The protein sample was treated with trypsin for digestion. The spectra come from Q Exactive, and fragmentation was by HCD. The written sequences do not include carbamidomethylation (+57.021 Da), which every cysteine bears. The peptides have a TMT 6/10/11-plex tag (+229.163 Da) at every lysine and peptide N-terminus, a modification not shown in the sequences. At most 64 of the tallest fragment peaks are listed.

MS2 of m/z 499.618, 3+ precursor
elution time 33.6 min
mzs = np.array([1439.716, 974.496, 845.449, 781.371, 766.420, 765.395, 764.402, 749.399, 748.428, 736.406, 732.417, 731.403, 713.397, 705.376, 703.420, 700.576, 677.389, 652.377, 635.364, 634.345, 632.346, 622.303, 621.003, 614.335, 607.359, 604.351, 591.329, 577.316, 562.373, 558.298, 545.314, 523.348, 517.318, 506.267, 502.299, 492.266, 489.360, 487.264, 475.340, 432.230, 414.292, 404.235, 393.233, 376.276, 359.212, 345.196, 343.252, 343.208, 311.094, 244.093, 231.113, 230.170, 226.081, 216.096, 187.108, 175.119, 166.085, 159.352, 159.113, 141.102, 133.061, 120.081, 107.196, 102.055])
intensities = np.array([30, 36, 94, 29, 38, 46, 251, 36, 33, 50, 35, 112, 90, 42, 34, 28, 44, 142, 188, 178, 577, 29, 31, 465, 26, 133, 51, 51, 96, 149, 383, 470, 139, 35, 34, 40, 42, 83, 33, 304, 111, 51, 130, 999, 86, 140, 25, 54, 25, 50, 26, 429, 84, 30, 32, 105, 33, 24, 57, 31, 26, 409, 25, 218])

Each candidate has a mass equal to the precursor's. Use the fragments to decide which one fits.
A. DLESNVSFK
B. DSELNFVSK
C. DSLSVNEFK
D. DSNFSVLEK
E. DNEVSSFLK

Choice C (DSLSVNEFK).

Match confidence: 99%
Assigned peaks: 376.276 y1 | 523.348 y2 | 652.377 y3 | 766.420 y4 | 345.196 b1 | 432.230 b2 | 545.314 b3 | 632.346 b4 | 731.403 b5 | 845.449 b6 | 974.496 b7 | 635.364 y3-NH3 | 748.428 y4-H2O | 749.399 y4-NH3 | 614.335 b4-H2O | 713.397 b5-H2O | 404.235 a2 | 517.318 a3 | 604.351 a4 | 703.420 a5 | 159.113 internal SV-CO | 187.108 internal SV | 216.096 internal NE-CO | 226.081 internal NE-H2O | 244.093 internal NE | 102.055 imm. E | 120.081 imm. F | 230.170 intact tag